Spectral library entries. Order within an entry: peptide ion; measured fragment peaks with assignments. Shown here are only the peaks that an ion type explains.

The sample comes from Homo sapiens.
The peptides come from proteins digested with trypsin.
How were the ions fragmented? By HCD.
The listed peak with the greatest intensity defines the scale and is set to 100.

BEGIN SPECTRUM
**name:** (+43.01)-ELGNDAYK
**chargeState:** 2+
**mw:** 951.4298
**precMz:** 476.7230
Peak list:
129.103 : 22.45 <y1-H2O>
130.086 : 16.80 <y1-NH3>
136.076 : 23.18 <Imm-Y>
145.061 : 62.94 <a1>
147.113 : 28.03 <y1>
172.072 : 5.80 <int GN>
173.056 : 100.00 <b1>
230.077 : 2.33 <int ND>
286.140 : 6.16 <b2>
287.099 : 10.41 <int GND>
301.115 : 2.39 <int NDA>
310.176 : 28.61 <y2>
358.136 : 12.59 <int GNDA>
381.214 : 14.15 <y3>
400.183 : 4.31 <int LGND>
496.240 : 10.21 <y4>
593.257 : 2.76 <y5-NH3>
610.283 : 8.24 <y5>
650.279 : 5.77 <y6-NH3>
667.305 : 78.32 <y6>
780.388 : 47.34 <y7>
END SPECTRUM
ID confidence: confident

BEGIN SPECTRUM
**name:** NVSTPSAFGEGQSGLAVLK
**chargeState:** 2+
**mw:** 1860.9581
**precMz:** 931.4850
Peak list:
120.081 : 9.24 <Imm-F>
129.103 : 14.47 <y1-H2O>
130.087 : 7.08 <y1-NH3>
147.113 : 18.35 <y1>
157.097 : 2.88 <int PS-CO>
167.082 : 4.26 <int PS-H2O>
185.092 : 5.97 <int PS>
186.124 : 93.99 <a2>
198.088 : 4.39 <int QS-H2O>
214.119 : 100.00 <b2>
216.098 : 3.27 <int QS>
238.118 : 6.50 <int PSA-H2O>
256.128 : 4.06 <int PSA>
260.197 : 18.84 <y2>
283.141 : 29.61 <b3-H2O>
301.152 : 7.28 <b3>
384.190 : 29.57 <b4-H2O>
430.302 : 5.88 <y4>
589.259 : 4.63 <int PSAFGE>
687.445 : 6.27 <y7>
872.520 : 20.13 <y9>
1058.589 : 32.69 <y11>
1205.667 : 27.86 <y12>
1276.679 : 7.02 <y13>
1301.583 : 4.92 <b14-H2O>
1460.778 : 70.80 <y15>
1648.869 : 5.74 <y17>
1649.874 : 7.71 <y17 M+1>
END SPECTRUM
ID confidence: confident